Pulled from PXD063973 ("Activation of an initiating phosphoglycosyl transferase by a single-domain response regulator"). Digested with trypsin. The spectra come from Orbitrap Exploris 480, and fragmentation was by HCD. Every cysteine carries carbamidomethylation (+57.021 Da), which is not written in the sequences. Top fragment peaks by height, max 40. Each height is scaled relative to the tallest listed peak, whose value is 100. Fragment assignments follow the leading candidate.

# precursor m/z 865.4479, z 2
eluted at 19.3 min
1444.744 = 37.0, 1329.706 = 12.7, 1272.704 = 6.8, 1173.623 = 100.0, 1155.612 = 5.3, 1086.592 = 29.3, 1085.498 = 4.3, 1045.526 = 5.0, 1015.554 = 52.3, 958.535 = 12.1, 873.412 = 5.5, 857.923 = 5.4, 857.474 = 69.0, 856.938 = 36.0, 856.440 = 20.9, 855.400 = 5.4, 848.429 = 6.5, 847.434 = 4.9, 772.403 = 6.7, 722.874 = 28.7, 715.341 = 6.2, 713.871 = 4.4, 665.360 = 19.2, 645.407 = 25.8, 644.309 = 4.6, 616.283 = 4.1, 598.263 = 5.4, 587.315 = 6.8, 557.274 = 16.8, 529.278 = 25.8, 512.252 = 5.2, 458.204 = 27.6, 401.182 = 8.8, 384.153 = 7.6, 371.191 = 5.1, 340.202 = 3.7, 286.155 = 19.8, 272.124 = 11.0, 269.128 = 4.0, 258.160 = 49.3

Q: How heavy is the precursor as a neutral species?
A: 1728.881 Da [(m/z − 1.00728) × 2].

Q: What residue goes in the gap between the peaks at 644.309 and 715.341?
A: Gap of 71.032 observed, consistent with residue mass 71.037 for alanine (A).

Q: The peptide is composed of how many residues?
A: Its length is 17 residues.

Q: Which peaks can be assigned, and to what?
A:
645.41: y6
857.47: y8 +PD
958.54: y9 +T
1015.55: y10 +G
1086.59: y11 +A
1173.62: y12 +S
587.32: y12^2
1272.70: y13 +V
1329.71: y14 +G
665.36: y14^2
1444.74: y15 +D
722.87: y15^2
772.40: y16^2 +V
286.16: b2 +WV
401.18: b3 +D
458.20: b4 +G
557.27: b5 +V
644.31: b6 +S
715.34: b7 +A
873.41: b9 +GT
1085.50: b11 +PD
1155.61: y12-H2O
713.87: y15-H2O^2
855.40: b9-H2O
258.16: a2
529.28: a5
856.44: p-H2O^2
856.94: p-NH3^2
272.12: int. VDG
371.19: int. VDGV

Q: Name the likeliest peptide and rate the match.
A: WVDGVSAGTPDTGALRK
Certainty: very strong
Other possibilities: -